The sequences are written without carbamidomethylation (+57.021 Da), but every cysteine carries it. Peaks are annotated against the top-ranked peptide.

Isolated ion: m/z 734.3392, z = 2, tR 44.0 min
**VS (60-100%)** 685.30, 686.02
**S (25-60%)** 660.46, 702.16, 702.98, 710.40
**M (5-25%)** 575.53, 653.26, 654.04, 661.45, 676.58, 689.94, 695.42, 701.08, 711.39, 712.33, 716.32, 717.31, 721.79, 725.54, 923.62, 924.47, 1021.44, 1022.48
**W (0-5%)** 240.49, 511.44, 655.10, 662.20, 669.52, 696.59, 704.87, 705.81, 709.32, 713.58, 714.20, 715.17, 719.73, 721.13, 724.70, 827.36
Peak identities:
- parent-H3PO4++, 685.30
- y6, 660.46
- b6-H3PO4, 710.40
- y9, 1021.44
- y9 M+1, 1022.48
- y6 M+1, 661.45
- b6-H3PO4 M+1, 711.39
- parent-H2O++, 725.54
- y8, 924.47
- y9-H3PO4, 923.62
- y10++, 575.53
- y7, 827.36
- y9++, 511.44
Candidate: (+42.01)-M(+15.99)EKPPS(+79.97)PPPPPR
Confidence in the match: 90%
Modifications: acetylation on the N-terminus, oxidation on M1 and phosphorylation on S6 | Formula: C62H99N16O21PS | Calculated mass: 1466.6629 Da | Error: +0.6 ppm | Protein's organism: Mus musculus | Measured neutral mass: 1466.664 Da | Order taken from the database: M1-E2, P7-R12

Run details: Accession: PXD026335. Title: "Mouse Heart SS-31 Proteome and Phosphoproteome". Source species: Mus musculus. The sample: material: heart; extract: phosphopeptide enrichment (Fe-IMAC); method: LTQ Orbitrap Velos, CID ion trap MS/MS. Proteolysis: trypsin. Fragmentation method: CID. MS2 resolution: low (0.5 m/z tolerance).